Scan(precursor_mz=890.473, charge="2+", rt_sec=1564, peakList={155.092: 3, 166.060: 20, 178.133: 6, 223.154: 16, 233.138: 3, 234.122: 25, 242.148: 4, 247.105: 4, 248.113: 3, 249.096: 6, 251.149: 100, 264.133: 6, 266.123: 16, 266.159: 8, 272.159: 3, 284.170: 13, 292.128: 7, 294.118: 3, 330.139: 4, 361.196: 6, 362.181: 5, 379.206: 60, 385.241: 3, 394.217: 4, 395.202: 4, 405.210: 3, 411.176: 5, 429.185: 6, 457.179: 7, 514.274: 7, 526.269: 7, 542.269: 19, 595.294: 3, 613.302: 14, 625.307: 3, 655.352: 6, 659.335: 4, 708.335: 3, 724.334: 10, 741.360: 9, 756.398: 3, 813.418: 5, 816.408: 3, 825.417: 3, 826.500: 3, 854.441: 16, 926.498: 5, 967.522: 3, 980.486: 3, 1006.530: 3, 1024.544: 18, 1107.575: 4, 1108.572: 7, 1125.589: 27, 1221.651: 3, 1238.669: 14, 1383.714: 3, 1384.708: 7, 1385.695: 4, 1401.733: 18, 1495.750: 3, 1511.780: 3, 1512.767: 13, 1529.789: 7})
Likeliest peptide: LHQYITGIIQSNQHK
Probability correct: 0.99
Modified residues: none | Formula: C79H126N24O23 | Intensity explained: 82% | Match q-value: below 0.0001 | Species: Flavobacterium johnsoniae | Observed mass: 1778.931 Da
Assigned peaks:
* 284.170 = y2
* 526.269 = y4
* 613.302 = y5
* 741.360 = y6
* 854.441 = y7
* 967.522 = y8
* 1024.544 = y9
* 1125.589 = y10
* 1238.669 = y11
* 1401.733 = y12
* 1529.789 = y13
* 251.149 = b2
* 379.206 = b3
* 542.269 = b4
* 655.352 = b5
* 756.398 = b6
* 813.418 = b7
* 926.498 = b8
* 266.159 = y2-H2O
* 394.217 = y3-H2O
* 395.202 = y3-NH3
* 595.294 = y5-H2O
* 724.334 = y6-NH3
* 1006.530 = y9-H2O
* 1107.575 = y10-H2O
* 1108.572 = y10-NH3
* 1221.651 = y11-NH3
* 1383.714 = y12-H2O
* 1384.708 = y12-NH3
* 1511.780 = y13-H2O
* 1512.767 = y13-NH3
* 825.417 = y14-NH3 2+
* 233.138 = b2-H2O
* 361.196 = b3-H2O
* 362.181 = b3-NH3
* 223.154 = a2
* 514.274 = a4
* 242.148 = int(IQ)
* 264.133 = int(QY-CO)
* 266.123 = int(HQ)
* 272.159 = int(ITG)
* 292.128 = int(QY)
* 330.139 = int(QSN)
* 385.241 = int(ITGI)
* 405.210 = int(QYI)
* 429.185 = int(HQY)

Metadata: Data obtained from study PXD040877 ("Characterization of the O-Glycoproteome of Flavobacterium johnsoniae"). The origin of the sample is Flavobacterium johnsoniae UW101. Sample conditions: strain: UW101; material: soluble fraction; extract: SDS-PAGE gel bands, trypsin digest. Proteins were digested with trypsin. Acquisition instrument: Orbitrap Fusion Lumos.